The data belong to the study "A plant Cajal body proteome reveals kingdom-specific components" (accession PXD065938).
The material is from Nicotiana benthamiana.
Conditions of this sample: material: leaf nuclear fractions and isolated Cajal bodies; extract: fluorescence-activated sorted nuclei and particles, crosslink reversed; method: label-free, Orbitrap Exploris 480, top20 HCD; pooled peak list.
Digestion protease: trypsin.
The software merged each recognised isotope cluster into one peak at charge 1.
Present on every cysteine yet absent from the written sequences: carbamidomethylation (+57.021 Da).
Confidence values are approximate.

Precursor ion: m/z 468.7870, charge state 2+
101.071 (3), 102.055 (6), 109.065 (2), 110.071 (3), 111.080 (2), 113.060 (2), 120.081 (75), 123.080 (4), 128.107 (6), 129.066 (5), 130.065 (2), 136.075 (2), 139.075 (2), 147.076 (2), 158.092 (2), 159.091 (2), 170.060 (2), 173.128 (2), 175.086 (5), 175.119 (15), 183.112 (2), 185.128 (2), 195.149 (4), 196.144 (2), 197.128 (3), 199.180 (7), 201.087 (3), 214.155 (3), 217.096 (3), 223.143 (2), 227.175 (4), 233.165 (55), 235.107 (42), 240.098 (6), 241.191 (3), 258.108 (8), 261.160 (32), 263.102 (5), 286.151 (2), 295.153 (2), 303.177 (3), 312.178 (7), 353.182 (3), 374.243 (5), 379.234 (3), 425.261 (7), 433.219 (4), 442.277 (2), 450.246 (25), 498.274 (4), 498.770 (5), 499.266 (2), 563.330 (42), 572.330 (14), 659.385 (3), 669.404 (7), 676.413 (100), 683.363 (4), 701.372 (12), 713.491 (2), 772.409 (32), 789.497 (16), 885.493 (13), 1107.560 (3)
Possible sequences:
  FLLLFQR, 99%
Modifications: none | Calculated monoisotopic mass: 935.5593 Da | Error: +0.2 ppm | Share of listed intensity explained: 61% | Neutral mass: 935.559 Da | Order not shown by the fragments: none
Peak identities:
101.071 3 imm(Q)
102.055 6 none
109.065 2 none
110.071 3 none
111.080 2 none
113.060 2 none
120.081 75 imm(F)
123.080 4 none
128.107 6 none
129.066 5 none
130.065 2 none
136.075 2 none
139.075 2 none
147.076 2 none
158.092 2 y1-NH3
159.091 2 none
170.060 2 none
173.128 2 none
175.086 5 none
175.119 15 y1
183.112 2 none
185.128 2 none
195.149 4 none
196.144 2 none
197.128 3 none
199.180 7 internal LL-CO
201.087 3 none
214.155 3 none
217.096 3 none
223.143 2 none
227.175 4 internal LL
233.165 55 a2
235.107 42 none
240.098 6 none
241.191 3 none
258.108 8 none
261.160 32 b2
263.102 5 none
286.151 2 y2-NH3
295.153 2 none
303.177 3 y2
312.178 7 none
353.182 3 none
374.243 5 b3
379.234 3 none
425.261 7 none
433.219 4 y3-NH3
442.277 2 none
450.246 25 y3
498.274 4 none
498.770 5 none
499.266 2 none
563.330 42 y4
572.330 14 none
659.385 3 y5-NH3
669.404 7 none
676.413 100 y5
683.363 4 none
701.372 12 none
713.491 2 none
772.409 32 none
789.497 16 y6
885.493 13 none
1107.560 3 none